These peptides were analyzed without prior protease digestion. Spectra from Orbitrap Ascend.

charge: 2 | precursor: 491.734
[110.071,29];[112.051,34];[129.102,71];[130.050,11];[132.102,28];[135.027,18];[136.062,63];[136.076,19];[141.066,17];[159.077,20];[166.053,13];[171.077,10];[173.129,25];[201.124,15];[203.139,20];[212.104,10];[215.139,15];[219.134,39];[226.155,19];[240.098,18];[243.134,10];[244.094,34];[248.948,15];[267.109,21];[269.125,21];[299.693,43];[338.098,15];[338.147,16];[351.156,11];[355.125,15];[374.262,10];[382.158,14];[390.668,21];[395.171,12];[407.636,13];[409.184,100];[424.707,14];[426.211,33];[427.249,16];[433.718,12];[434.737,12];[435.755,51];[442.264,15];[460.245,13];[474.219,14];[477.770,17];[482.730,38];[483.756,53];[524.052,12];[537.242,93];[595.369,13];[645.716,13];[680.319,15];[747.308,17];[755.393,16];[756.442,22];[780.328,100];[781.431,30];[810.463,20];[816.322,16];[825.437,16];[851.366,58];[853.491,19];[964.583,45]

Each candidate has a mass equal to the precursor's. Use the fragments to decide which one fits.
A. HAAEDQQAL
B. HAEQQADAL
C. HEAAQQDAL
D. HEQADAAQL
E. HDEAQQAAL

C.

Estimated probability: 99%
Labelled peaks:
m/z 780.328: b7
m/z 409.184: b4
m/z 537.242: b5
m/z 851.366: b8
m/z 482.730: precursor-H2O++
m/z 110.071: imm. H
m/z 132.102: y1
m/z 269.125: b5++
m/z 267.109: b2
m/z 390.668: b7++
m/z 203.139: y2
m/z 338.147: b3
m/z 382.158: b7-NH3++